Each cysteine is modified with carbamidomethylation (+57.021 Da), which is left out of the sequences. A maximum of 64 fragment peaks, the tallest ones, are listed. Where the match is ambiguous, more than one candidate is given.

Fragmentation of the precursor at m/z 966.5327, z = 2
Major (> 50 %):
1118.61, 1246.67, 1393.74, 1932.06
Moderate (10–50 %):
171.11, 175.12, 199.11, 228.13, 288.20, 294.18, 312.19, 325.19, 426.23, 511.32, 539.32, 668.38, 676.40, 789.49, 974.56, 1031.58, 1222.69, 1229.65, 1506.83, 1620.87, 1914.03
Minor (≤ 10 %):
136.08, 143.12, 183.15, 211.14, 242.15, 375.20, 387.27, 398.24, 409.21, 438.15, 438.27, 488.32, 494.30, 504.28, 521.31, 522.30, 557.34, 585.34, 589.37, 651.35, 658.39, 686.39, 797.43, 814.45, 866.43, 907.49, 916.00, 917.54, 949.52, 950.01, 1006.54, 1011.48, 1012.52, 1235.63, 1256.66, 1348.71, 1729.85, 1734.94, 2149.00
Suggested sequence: TPLNLFQSGGQISTTVLR, probability 0.99
Mods: none
Formula: C85H142N24O27
Calculated mass: 1931.0476 Da
Cleavages seen: 17 of 17
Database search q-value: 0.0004
Measured neutral mass: 1931.051 Da
Peak identities: 1393.74 [y(13)] | 1932.06 [prec] | 1118.61 [y(11)] | 1246.67 [y(12)] | 1031.58 [y(10)] | 426.23 [b(4)] | 539.32 [b(5)] | 676.40 [y(6)] | 1506.83 [y(14)] | 1620.87 [y(15)] | 325.19 [int PLN] | 974.56 [y(9)] | 175.12 [y(1)] | 1229.65 [y(12)-NH3] | 171.11 [a(2)] | 312.19 [b(3)] | 668.38 [b(6)-H2O] | 511.32 [a(5)] | 288.20 [y(2)] | 294.18 [b(3)-H2O] | 228.13 [int LN] | 789.49 [y(7)] | 199.11 [b(2)] | 521.31 [b(5)-H2O] | 409.21 [b(4)-NH3] | 522.30 [b(5)-NH3] | 438.27 [int PLNL] | 658.39 [y(6)-H2O] | 686.39 [b(6)] | 585.34 [int PLNLF] | 589.37 [y(5)] | 488.32 [y(4)] | 242.15 [int QI] | 814.45 [b(7)] | 387.27 [y(3)] | 183.15 [int PL-CO] | 917.54 [y(8)] | 916.00 [y(17) 2+] | 211.14 [int PL] | 375.20 [int NLF] | 398.24 [a(4)] | 1256.66 [b(12)] | 907.49 [y(17)-NH3 2+]

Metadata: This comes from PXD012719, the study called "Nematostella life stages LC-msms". The sample was obtained from Nematostella vectensis. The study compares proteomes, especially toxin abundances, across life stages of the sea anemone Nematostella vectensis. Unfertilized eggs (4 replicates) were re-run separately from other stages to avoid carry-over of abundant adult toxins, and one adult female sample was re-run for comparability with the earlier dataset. Proteins were cut into peptides with trypsin. Acquisition instrument: Q Exactive. Processing: isotope clusters collapsed and converted to charge 1; other peaks left as measured.